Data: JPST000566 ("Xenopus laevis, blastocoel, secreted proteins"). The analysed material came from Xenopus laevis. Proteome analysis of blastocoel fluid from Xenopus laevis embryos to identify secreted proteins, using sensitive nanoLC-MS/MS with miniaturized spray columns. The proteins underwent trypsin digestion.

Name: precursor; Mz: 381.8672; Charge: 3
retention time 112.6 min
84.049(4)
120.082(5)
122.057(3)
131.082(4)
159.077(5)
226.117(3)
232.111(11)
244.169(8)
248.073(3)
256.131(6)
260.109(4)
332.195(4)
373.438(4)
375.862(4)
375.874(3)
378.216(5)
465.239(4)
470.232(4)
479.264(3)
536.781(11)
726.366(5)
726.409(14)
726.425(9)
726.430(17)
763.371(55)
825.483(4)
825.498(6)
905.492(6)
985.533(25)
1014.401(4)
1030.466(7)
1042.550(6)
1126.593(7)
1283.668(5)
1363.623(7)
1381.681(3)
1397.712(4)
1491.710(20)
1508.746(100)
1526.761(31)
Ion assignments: y2 +PK = 244.169, y7 = 726.409, y8 +V = 825.483, y9 +C[Carbamidomethyl] = 985.533, y10 2+ +S = 536.781, b2 +AS = 159.077, a2 = 131.082, parent-H2O 3+ = 375.862
Putative peptide: ASC[Carbamidomethyl]VPGAKEPK
Probability correct: 99%
Modified residues: carbamidomethylation on C3
Theoretical neutral mass: 1142.5754 Da
Explained intensity: 17%
Bonds covered: 5 of 10
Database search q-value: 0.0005
Precursor neutral mass: 1142.580 Da
Residues whose order the peaks leave open: P5-E9, P10-K11